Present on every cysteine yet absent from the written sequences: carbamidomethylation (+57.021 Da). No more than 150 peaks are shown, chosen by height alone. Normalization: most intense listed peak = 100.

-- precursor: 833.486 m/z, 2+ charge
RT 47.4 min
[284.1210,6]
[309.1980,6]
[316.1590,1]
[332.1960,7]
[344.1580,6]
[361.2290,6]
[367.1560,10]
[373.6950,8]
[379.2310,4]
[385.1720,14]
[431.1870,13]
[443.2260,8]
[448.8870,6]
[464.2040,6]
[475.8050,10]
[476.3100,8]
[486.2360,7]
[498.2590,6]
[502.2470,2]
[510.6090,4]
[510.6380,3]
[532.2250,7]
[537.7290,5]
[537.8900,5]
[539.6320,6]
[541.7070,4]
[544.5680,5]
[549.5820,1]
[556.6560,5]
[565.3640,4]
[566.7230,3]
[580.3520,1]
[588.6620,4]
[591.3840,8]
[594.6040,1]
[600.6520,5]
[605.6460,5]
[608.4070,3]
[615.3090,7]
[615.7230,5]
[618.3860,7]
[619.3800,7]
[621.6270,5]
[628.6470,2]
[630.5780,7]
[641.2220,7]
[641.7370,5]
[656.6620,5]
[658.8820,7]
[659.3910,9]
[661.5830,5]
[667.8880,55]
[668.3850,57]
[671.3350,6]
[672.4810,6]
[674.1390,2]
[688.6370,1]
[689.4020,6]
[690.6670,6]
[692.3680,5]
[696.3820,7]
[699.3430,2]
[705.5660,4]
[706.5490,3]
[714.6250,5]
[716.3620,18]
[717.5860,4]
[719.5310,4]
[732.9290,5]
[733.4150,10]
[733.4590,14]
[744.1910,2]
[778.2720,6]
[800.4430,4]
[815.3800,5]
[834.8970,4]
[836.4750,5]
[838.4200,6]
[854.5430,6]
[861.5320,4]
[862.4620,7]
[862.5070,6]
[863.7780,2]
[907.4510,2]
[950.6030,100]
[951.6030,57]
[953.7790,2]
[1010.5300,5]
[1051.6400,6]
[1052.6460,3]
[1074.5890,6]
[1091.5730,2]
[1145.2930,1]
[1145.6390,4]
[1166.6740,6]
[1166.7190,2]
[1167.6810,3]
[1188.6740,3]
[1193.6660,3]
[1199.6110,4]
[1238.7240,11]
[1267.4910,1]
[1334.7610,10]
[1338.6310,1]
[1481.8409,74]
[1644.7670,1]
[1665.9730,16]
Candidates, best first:
* LAFPADTPPLAVIAAAK [90%]
Elemental formula: C79H128N18O21; Explained intensity: 51%; Bonds covered: 6 of 16; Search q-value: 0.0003
Assignments:
- b3, 332.1960
- internal PPLA, 379.2310
- internal PADT, 385.1720
- y10^2, 475.8050
- y10^2 13C, 476.3100
- internal PPLAVI, 591.3840
- b6, 615.3090
- y14-18^2, 658.8820
- y14^2, 667.8880
- y14^2 13C, 668.3850
- b7, 716.3620
- y10, 950.6030
- y10 13C, 951.6030
- y11, 1051.6400
- y11 13C, 1052.6460
- y12, 1166.6740
- y12 13C, 1167.6810
- b12, 1193.6660
- y14, 1334.7610
- y15, 1481.8409

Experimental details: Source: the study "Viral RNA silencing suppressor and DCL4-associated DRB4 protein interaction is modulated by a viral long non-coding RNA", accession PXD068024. Derived from Nicotiana benthamiana. Recorded for this sample: material: leaf; treatment: TurboID-EYFP-p14 (bait); extract: streptavidin enrichment of biotinylated proteins; dose: 200 µM biotin; time: 40 h post-infiltration plus 6 h biotin; method: timsTOF Pro 2, DDA. Protease: trypsin.